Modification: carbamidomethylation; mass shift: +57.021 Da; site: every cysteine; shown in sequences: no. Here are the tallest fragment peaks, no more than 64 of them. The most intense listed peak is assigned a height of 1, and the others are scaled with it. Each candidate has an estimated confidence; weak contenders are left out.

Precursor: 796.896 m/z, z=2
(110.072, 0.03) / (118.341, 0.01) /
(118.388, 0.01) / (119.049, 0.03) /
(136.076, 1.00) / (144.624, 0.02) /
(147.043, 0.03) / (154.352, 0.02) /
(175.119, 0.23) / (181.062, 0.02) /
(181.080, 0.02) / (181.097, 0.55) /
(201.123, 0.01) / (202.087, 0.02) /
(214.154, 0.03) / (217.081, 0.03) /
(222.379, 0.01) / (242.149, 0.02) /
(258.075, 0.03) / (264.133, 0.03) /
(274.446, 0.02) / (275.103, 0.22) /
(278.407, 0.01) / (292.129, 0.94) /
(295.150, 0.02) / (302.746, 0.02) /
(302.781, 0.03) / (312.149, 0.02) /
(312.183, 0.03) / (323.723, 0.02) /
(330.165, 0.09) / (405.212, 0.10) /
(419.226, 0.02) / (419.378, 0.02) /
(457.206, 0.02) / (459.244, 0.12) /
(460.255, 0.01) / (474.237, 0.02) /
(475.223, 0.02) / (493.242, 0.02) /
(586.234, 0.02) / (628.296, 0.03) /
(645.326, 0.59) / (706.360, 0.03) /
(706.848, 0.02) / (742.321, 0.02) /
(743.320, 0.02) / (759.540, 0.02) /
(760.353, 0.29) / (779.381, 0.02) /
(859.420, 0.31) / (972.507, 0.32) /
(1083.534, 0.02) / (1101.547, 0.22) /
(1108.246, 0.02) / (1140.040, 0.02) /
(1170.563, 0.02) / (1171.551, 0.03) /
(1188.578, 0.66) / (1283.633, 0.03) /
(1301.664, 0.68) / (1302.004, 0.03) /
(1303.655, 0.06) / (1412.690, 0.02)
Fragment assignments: {"immonium H": 110.07, "immonium Y": 136.08, "y1": 175.12, "internal LS": 201.12, "internal QL-CO": 214.15, "internal SE": 217.08, "internal QL": 242.15, "a2": 264.13, "b2-NH3": 275.10, "b2": 292.13, "y2-NH3": 295.15, "internal LSE": 330.17, "b3": 405.21, "y3": 459.24, "b4-H2O": 474.24, "b4-NH3": 475.22, "y4-NH3": 628.30, "y4": 645.33, "y11-H2O²⁺": 706.36, "y11-NH3²⁺": 706.85, "y5-NH3": 743.32, "y5": 760.35, "y6": 859.42, "y7": 972.51, "y8-H2O": 1083.53, "y8": 1101.55, "y9-H2O": 1170.56, "y9-NH3": 1171.55, "y9": 1188.58, "y10": 1301.66, "y11-NH3": 1412.69}
Candidates: {"YQLSELVDWFHR": "99%"}
Calculated monoisotopic mass: 1591.7783 Da; Matched intensity: 83%; Cleavages seen: 9 of 11; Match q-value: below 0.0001; Neutral mass: 1591.777 Da; Order taken from the database: Y1-Q2, F10-H11

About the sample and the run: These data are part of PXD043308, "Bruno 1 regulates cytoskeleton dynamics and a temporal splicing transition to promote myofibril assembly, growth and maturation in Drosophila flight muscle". This one is from Drosophila melanogaster. The peptides come from proteins digested with trypsin. The spectra come from Q Exactive HF, and fragmentation was by HCD.